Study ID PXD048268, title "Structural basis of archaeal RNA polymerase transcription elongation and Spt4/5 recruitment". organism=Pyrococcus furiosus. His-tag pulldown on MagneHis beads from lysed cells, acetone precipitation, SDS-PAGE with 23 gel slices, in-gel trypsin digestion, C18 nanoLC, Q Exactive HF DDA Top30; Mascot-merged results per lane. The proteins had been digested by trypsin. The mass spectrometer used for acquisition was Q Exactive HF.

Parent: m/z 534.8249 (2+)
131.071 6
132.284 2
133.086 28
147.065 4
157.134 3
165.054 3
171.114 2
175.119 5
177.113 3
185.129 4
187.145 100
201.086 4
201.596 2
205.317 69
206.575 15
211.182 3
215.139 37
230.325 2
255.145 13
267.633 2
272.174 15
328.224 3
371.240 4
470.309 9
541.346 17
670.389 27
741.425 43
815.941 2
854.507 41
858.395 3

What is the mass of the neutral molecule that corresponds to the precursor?
It comes to 1067.635 Da, via (m/z − 1.00728) × 2.

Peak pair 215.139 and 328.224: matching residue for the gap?
A residue mass of 113.084, that of leucine or isoleucine (L/I), matches the observed gap of 113.085.

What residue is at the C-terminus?
R, that is, arginine.

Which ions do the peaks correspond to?
175.119 is y1+ +R, 272.174 is y2+ +P, 371.240 is y3+ +V, 470.309 is y4+ +V, 541.346 is y5+ +A, 670.389 is y6+ +E, 741.425 is y7+ +A, 854.507 is y8+ +I, 215.139 is b2+ +TI, 328.224 is b3+ +I, 255.145 is y2-NH3+, 187.145 is a2+, 157.134 is int. IA-CO, 171.114 is int. AV, 185.129 is int. IA, 201.086 is int. AE

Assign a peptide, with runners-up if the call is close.
TIIAEAVVPR, 99%